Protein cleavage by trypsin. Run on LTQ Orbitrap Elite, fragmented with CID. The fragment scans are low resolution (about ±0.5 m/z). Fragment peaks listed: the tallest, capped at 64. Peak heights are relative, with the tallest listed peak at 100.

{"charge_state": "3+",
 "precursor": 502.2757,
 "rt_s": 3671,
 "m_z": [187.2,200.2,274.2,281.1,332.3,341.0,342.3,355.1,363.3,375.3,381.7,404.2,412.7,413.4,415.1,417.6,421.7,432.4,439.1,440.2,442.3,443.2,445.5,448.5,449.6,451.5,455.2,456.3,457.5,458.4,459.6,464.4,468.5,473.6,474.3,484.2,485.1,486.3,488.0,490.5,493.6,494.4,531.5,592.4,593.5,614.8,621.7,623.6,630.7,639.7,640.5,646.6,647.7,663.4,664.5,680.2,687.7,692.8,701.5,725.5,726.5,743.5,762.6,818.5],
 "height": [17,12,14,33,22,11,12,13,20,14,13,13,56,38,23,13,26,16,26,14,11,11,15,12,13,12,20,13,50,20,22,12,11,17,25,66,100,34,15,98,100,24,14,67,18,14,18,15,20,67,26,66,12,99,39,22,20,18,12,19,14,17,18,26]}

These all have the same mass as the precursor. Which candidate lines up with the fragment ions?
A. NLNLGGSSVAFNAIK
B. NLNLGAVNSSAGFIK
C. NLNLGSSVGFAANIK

Option A. Number of matched b and y ions: 11 for A, 6 for B and 7 for C.

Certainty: 99%
Fragment ions: 592.4 y5; 663.4 y6; 762.6 y7; 381.7 y7++; 639.7 y13++; 342.3 b3; 455.2 b4; 743.5 b8; 421.7 b9++; 457.5 b10++; 623.6 b13++; 680.2 b14++; 200.2 a2; 593.5 y5 M+1; 664.5 y6 M+1